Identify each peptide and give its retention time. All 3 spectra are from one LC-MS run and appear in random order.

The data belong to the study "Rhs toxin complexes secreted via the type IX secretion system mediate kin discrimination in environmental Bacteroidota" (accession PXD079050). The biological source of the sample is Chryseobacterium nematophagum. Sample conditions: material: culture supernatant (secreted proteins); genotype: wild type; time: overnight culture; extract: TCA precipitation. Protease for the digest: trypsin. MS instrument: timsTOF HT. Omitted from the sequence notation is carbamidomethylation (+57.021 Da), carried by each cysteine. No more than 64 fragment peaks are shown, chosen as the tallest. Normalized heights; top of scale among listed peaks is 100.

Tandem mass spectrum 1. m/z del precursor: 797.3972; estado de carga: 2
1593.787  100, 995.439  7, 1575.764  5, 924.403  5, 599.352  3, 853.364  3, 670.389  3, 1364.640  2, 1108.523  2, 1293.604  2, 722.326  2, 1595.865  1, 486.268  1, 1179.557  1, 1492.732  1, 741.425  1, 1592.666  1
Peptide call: TKANALAAMNNSMTR, 0.99
Matched peaks:
m/z 486.268: b5
m/z 599.352: b6
m/z 670.389: b7
m/z 722.326: y6
m/z 741.425: b8
m/z 853.364: y7
m/z 924.403: y8
m/z 995.439: y9
m/z 1108.523: y10
m/z 1179.557: y11
m/z 1293.604: y12
m/z 1364.640: y13
m/z 1492.732: y14
m/z 1593.787: parent
Recorded at 28.1 min

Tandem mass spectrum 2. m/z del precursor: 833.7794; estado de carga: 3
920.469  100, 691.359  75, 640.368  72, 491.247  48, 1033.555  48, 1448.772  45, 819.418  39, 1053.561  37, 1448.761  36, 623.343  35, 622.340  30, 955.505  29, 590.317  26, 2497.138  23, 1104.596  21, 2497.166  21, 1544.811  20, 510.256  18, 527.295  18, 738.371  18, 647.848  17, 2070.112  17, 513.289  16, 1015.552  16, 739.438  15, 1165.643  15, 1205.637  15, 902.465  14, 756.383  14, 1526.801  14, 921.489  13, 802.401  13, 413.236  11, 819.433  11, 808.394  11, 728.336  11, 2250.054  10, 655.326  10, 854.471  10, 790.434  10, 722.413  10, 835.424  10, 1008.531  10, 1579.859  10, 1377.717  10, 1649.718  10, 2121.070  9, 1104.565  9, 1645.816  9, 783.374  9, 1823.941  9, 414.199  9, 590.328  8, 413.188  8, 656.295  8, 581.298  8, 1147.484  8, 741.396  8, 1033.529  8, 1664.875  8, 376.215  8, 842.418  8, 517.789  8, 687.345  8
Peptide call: LIN(+0.98)ANIVDTPLETAITQTVN(+0.98)GTAK, 0.90
Matched peaks:
m/z 376.215: y4
m/z 413.236: b4
m/z 414.199: int. IN(+0.98)AN
m/z 491.247: y5
m/z 510.256: b5-NH3
m/z 590.317: y6
m/z 623.343: b6-NH3
m/z 640.368: b6
m/z 691.359: y7
m/z 722.413: b7-NH3
m/z 739.438: b7
m/z 802.401: y8-NH3
m/z 819.418: y8
m/z 854.471: b8
m/z 902.465: y9-H2O
m/z 920.469: y9
m/z 921.489: y18-H2O 2+
m/z 955.505: b9
m/z 1015.552: y10-H2O
m/z 1033.555: y10
m/z 1104.596: y11
m/z 1165.643: b11
m/z 1205.637: y12
m/z 1377.717: b13-H2O
m/z 1448.761: b14-H2O
m/z 1526.801: y15-H2O
m/z 1544.811: y15
m/z 1579.859: b15
Recorded at 57.8 min

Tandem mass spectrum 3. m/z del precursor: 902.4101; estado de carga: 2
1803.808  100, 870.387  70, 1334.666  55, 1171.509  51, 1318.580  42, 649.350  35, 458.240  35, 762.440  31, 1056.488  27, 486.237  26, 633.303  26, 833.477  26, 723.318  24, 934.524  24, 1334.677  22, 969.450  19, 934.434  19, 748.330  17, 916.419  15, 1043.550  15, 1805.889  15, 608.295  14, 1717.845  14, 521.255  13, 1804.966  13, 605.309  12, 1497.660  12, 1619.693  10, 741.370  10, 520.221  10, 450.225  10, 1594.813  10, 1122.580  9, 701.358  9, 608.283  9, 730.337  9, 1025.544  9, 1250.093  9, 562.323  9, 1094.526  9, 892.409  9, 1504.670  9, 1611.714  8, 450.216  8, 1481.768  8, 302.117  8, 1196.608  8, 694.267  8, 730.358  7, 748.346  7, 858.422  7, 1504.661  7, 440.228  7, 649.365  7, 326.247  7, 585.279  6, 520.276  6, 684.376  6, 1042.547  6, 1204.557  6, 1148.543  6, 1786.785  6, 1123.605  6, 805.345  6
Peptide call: IAN(+0.98)WFDSVFDSASESK, 0.98
Matched peaks:
m/z 450.216: y4
m/z 458.240: a4
m/z 486.237: b4
m/z 520.221: int. AN(+0.98)WF
m/z 521.255: y5
m/z 605.309: a5
m/z 608.283: y6
m/z 633.303: b5
m/z 723.318: y7
m/z 748.330: b6
m/z 870.387: y8
m/z 916.419: b8-H2O
m/z 934.434: b8
m/z 969.450: y9
m/z 1056.488: y10
m/z 1171.509: y11
m/z 1318.580: y12
m/z 1504.661: y13
m/z 1619.693: y14
m/z 1803.808: parent
Recorded at 57.8 min